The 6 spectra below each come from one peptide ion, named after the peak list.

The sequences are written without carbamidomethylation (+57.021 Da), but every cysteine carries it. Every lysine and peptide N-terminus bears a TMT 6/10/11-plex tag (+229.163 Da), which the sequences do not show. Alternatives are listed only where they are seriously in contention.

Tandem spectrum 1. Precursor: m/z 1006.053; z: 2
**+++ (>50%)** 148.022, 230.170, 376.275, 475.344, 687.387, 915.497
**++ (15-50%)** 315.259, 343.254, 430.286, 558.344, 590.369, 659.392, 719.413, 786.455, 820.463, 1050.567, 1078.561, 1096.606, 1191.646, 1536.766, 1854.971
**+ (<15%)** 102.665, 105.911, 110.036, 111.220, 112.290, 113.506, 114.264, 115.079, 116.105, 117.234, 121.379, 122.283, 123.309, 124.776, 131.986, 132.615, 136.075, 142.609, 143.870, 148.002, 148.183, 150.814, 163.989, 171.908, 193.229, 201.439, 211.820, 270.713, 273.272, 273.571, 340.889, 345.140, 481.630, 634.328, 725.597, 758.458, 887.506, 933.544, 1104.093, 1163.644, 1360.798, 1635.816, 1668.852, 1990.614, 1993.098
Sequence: LSQEVEYLTEDVK [firm, 99%]
Share of listed intensity explained: 69%
Cleavages seen: 12 of 12
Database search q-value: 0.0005
From protein: Nucleoprotein TPR (Tpr, F6ZDS4)
Location: 208-220
Protein's organism: Mus musculus
Fragment matches: [(376.275, "y1"), (475.344, "y2"), (590.369, "y3"), (719.413, "y4"), (820.463, "y5"), (933.544, "y6"), (1096.606, "y7"), (1668.852, "y12"), (343.254, "b1"), (430.286, "b2"), (558.344, "b3"), (687.387, "b4"), (786.455, "b5"), (915.497, "b6"), (1078.561, "b7"), (1191.646, "b8"), (1536.766, "b11"), (1635.816, "b12"), (315.259, "a1"), (659.392, "a4"), (758.458, "a5"), (887.506, "a6"), (1050.567, "a7"), (1163.644, "a8"), (345.140, "int. SQE"), (136.075, "immonium Y"), (230.170, "tag ion")]

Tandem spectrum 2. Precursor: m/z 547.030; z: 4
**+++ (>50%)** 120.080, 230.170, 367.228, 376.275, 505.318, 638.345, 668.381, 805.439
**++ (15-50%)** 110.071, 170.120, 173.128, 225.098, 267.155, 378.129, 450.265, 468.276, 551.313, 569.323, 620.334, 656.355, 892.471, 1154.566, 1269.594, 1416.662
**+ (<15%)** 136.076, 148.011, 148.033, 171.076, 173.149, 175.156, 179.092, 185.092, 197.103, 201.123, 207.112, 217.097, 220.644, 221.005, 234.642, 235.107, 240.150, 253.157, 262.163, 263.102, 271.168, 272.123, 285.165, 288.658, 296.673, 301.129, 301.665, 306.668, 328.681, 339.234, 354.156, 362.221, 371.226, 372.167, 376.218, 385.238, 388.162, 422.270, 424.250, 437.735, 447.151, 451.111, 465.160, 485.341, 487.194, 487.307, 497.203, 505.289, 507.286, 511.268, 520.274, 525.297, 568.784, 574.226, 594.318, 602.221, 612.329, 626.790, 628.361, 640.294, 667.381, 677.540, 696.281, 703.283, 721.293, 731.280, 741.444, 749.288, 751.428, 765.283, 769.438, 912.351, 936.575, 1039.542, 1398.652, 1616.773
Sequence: HTTSIFDDFSHYEK [firm, 99%]
Share of listed intensity explained: 78%
Cleavages seen: 13 of 13
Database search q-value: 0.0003
Fragment matches: [(376.275, "y1"), (505.318, "y2"), (668.381, "y3"), (805.439, "y4"), (892.471, "y5"), (1039.542, "y6"), (520.274, "y6^2"), (1154.566, "y7"), (1269.594, "y8"), (1416.662, "y9"), (1616.773, "y11"), (367.228, "b1"), (468.276, "b2"), (234.642, "b2^2"), (569.323, "b3"), (285.165, "b3^2"), (656.355, "b4"), (328.681, "b4^2"), (769.438, "b5"), (487.307, "y2-H2O"), (437.735, "y5-H2O^2"), (511.268, "y6-H2O^2"), (568.784, "y7-H2O^2"), (626.790, "y8-NH3^2"), (1398.652, "y9-H2O"), (450.265, "b2-H2O"), (551.313, "b3-H2O"), (638.345, "b4-H2O"), (751.428, "b5-H2O"), (376.218, "b5-H2O^2"), (339.234, "a1"), (628.361, "a4"), (741.444, "a5"), (173.128, "int. SI-CO"), (197.103, "int. SH-CO"), (201.123, "int. SI"), (207.112, "int. FS-CO"), (217.097, "int. FS-H2O"), (225.098, "int. SH"), (235.107, "int. FS"), (263.102, "int. FD"), (301.129, "int. HY"), (354.156, "int. FSH-H2O"), (372.167, "int. FSH"), (378.129, "int. FDD"), (388.162, "int. SHY"), (465.160, "int. DDFS"), (487.194, "int. DFSH"), (110.071, "immonium H"), (120.080, "immonium F"), (136.076, "immonium Y"), (230.170, "tag ion")]

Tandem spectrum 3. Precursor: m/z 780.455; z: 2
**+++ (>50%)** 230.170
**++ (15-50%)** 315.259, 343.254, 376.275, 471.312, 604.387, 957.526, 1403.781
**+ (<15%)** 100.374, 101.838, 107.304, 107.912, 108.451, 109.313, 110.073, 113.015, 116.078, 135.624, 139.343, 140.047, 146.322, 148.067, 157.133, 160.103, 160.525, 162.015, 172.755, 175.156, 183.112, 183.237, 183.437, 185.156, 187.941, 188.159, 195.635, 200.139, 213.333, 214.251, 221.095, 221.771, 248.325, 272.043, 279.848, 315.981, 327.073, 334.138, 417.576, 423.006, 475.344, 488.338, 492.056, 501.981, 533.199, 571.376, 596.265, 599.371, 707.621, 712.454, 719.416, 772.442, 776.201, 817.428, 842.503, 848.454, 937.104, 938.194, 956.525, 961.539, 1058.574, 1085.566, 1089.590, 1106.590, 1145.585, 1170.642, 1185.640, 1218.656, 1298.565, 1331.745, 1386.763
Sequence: IQQLEDEVK [firm, 99%]
Share of listed intensity explained: 48%
Cleavages seen: 8 of 8
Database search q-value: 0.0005
From protein: Serine/threonine-protein kinase SMG1 (Smg1, Q8BKX6)
Location: 1979-1987
Protein's organism: Mus musculus
Fragment matches: [(376.275, "y1"), (475.344, "y2"), (604.387, "y3"), (719.416, "y4"), (848.454, "y5"), (961.539, "y6"), (1089.590, "y7"), (343.254, "b1"), (471.312, "b2"), (599.371, "b3"), (712.454, "b4"), (956.525, "b6"), (1085.566, "b7"), (315.259, "a1"), (571.376, "a3"), (230.170, "tag ion")]

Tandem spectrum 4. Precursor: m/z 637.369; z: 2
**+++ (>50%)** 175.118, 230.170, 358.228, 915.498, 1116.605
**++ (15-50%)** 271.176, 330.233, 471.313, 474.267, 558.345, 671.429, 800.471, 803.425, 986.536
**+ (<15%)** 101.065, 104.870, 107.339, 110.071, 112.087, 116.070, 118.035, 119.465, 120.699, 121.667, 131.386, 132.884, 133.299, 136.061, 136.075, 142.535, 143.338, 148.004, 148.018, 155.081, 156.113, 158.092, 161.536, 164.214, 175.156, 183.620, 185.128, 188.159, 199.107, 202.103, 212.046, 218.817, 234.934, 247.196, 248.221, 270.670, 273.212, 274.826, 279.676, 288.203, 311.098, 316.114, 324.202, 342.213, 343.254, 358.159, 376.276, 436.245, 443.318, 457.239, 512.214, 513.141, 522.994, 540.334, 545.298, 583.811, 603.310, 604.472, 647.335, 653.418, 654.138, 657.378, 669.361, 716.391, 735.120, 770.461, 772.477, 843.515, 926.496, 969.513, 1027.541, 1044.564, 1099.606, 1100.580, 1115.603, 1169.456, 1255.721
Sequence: QISLEDALR [firm, 99%]
Share of listed intensity explained: 63%
Cleavages seen: 8 of 8
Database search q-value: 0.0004
From protein: Biliverdin reductase A (Blvra, Q9CY64)
Location: 55-63
Protein's organism: Mus musculus
Fragment matches: [(175.118, "y1"), (288.203, "y2"), (474.267, "y4"), (603.310, "y5"), (716.391, "y6"), (803.425, "y7"), (358.228, "b1"), (471.313, "b2"), (558.345, "b3"), (671.429, "b4"), (800.471, "b5"), (915.498, "b6"), (986.536, "b7"), (158.092, "y1-NH3"), (271.176, "y2-NH3"), (342.213, "y3-NH3"), (457.239, "y4-NH3"), (540.334, "b3-H2O"), (653.418, "b4-H2O"), (969.513, "b7-NH3"), (330.233, "a1"), (443.318, "a2"), (772.477, "a5"), (185.128, "int. AL"), (316.114, "int. EDA"), (358.159, "int. LED"), (112.087, "immonium R-NH3"), (230.170, "tag ion")]

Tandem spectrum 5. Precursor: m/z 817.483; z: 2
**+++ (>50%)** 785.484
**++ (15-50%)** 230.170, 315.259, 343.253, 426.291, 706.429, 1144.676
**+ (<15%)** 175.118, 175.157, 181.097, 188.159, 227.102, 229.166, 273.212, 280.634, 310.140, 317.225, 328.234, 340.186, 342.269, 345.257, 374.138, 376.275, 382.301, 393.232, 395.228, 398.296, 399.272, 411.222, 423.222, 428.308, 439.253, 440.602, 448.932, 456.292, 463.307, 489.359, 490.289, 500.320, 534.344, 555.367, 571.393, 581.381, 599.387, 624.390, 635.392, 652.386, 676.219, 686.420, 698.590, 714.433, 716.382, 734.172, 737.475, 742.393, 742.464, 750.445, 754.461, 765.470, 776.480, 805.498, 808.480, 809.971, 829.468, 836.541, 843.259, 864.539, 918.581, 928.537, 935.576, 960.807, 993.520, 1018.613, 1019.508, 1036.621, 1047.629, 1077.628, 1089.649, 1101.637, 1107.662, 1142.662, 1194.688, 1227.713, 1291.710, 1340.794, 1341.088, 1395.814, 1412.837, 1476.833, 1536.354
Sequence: LM[Oxidation]PEIVATASK [firm, 99%]
Share of listed intensity explained: 74%
Cleavages seen: 10 of 10
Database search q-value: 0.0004
From protein: Stalled ribosome sensor GCN1 (Gcn1, E9PVA8)
Location: 1735-1745
Protein's organism: Mus musculus
Fragment matches: [(376.275, "y1"), (463.307, "y2"), (534.344, "y3"), (635.392, "y4"), (706.429, "y5"), (805.498, "y6"), (918.581, "y7"), (1047.629, "y8"), (1144.676, "y9"), (1291.710, "y10"), (343.253, "b1"), (490.289, "b2"), (716.382, "b4"), (829.468, "b5"), (928.537, "b6"), (1227.713, "y10-CH4SO"), (426.291, "b2-CH4SO"), (652.386, "b4-CH4SO"), (765.470, "b5-CH4SO"), (864.539, "b6-CH4SO"), (935.576, "b7-CH4SO"), (1036.621, "b8-CH4SO"), (1107.662, "b9-CH4SO"), (1194.688, "b10-CH4SO"), (315.259, "a1"), (785.484, "precursor-CH4SO^2"), (808.480, "precursor-H2O^2"), (340.186, "int. PEI"), (374.138, "int. M[Oxidation]PE"), (439.253, "int. PEIV"), (230.170, "tag ion")]

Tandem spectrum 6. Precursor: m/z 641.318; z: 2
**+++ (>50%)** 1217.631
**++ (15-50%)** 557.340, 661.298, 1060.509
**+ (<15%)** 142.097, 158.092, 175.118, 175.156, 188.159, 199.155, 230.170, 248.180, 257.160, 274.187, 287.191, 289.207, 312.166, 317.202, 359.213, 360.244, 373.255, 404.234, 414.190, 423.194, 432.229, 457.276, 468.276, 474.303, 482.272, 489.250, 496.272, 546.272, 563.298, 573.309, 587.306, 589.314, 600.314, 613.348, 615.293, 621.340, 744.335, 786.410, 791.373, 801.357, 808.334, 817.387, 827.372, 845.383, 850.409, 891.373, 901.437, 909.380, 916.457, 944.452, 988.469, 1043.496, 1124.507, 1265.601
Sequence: SDGGDM[Oxidation]TVVR [firm, 99%]
Share of listed intensity explained: 42%
Cleavages seen: 9 of 9
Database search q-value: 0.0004
From protein: Low-density lipoprotein receptor-related protein 2 (Lrp2, A2ARV4)
Location: 941-950
Protein's organism: Mus musculus
Fragment matches: [(175.118, "y1"), (274.187, "y2"), (373.255, "y3"), (474.303, "y4"), (621.340, "y5"), (850.409, "y8"), (317.202, "b1"), (432.229, "b2"), (489.250, "b3"), (546.272, "b4"), (661.298, "b5"), (808.334, "b6"), (909.380, "b7"), (158.092, "y1-NH3"), (257.160, "y2-NH3"), (457.276, "y4-NH3"), (557.340, "y5-CH4SO"), (786.410, "y8-CH4SO"), (901.437, "y9-CH4SO"), (744.335, "b6-CH4SO"), (845.383, "b7-CH4SO"), (891.373, "b7-H2O"), (944.452, "b8-CH4SO"), (289.207, "a1"), (404.234, "a2"), (230.170, "tag ion")]

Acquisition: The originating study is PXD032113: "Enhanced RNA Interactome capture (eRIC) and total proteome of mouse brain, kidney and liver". The specimen is from Mus musculus. Organ cryosections UV-crosslinked (254 nm) or not, lysed, poly(A) RNPs captured on LNA2.T beads and RNase-eluted; SP3 digestion, TMT10plex labelling, high-pH fractionation; nano-LC C18 on Orbitrap Fusion Lumos, positive DDA. The digest was prepared with trypsin. Data were collected on Orbitrap Fusion Lumos.